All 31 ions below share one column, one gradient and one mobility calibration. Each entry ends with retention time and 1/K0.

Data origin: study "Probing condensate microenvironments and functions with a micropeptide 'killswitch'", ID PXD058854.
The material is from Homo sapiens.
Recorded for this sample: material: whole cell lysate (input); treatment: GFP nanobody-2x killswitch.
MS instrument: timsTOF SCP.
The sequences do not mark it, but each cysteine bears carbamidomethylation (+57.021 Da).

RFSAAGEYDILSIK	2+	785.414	39.5	1.067
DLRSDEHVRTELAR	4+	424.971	17.9	0.766
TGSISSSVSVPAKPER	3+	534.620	20.8	0.844
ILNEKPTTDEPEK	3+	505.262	15.2	0.829
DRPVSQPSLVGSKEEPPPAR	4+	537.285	20.3	0.888
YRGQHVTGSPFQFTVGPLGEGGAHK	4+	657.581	36.6	0.991
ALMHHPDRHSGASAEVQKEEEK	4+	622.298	11.5	0.917
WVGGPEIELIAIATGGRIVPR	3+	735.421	61.0	1.003
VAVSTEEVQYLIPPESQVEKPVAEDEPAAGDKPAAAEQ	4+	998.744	42.9	1.164
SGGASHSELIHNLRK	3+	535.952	14.6	0.825
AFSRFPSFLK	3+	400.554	38.8	0.732
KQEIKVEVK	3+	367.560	13.7	0.713
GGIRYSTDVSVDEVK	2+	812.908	26.5	1.076
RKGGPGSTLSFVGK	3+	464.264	20.7	0.761
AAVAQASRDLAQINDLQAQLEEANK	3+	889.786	43.1	1.084
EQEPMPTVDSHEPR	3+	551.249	18.9	0.862
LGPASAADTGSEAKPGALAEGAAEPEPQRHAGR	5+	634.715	23.2	0.911
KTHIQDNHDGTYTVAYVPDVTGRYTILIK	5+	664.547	40.9	0.968
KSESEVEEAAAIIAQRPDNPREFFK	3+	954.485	42.2	1.163
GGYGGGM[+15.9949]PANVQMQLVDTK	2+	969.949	32.3	1.164
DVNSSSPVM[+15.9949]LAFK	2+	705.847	37.6	0.970
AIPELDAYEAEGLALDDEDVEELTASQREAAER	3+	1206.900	51.4	1.134
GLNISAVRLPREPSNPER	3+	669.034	33.1	0.911
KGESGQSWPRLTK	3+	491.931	19.7	0.788
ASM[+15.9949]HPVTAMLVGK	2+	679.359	25.9	0.992
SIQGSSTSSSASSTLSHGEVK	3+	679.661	17.3	0.955
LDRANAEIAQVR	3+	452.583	19.0	0.804
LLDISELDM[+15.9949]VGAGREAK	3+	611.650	40.5	0.904
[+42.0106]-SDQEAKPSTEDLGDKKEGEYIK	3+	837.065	20.5	0.982
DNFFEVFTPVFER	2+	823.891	61.6	1.067
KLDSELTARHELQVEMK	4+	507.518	27.0	0.826